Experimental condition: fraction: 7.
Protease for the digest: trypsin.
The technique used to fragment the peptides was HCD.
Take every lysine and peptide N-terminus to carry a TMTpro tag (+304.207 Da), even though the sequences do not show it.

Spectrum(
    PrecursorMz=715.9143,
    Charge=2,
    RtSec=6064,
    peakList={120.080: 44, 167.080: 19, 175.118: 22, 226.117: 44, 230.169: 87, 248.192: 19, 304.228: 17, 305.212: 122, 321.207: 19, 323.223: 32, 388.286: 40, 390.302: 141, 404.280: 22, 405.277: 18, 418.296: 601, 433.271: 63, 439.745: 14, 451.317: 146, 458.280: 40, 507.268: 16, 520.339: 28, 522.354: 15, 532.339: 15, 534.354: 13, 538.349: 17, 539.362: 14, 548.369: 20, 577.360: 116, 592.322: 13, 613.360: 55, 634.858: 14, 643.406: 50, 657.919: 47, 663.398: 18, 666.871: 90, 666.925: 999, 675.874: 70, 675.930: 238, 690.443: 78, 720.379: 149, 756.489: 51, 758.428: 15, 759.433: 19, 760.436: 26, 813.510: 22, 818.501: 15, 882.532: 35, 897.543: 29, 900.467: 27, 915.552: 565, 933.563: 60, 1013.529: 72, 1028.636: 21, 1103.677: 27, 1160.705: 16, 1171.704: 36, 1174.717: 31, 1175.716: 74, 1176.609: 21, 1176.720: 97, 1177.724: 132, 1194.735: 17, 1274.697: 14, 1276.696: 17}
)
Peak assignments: 451.317 (y1+), 1013.529 (y6+), 507.268 (y6++), 418.296 (b1+), 643.406 (b3+), 756.489 (b4+), 813.510 (b5+), 520.339 (y2-H3PO4+), 577.360 (y3-H3PO4+), 690.443 (y4-H3PO4+), 818.501 (y5-H3PO4+), 915.552 (y6-H3PO4+), 458.280 (y6-H3PO4++), 882.532 (b6-H3PO4+), 390.302 (a1+), 666.925 (p-H3PO4++), 226.117 (PQ internal), 305.212 (whole tag)
Best match: LPQIGS[+79.9663]K
Confidence in the match: 98%
Formula: C49[13C]14H110N11[15N]4O19P
Precursor mass error: -3.5 ppm
Intensity explained: 63%
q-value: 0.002
Order taken from the database: P2-Q3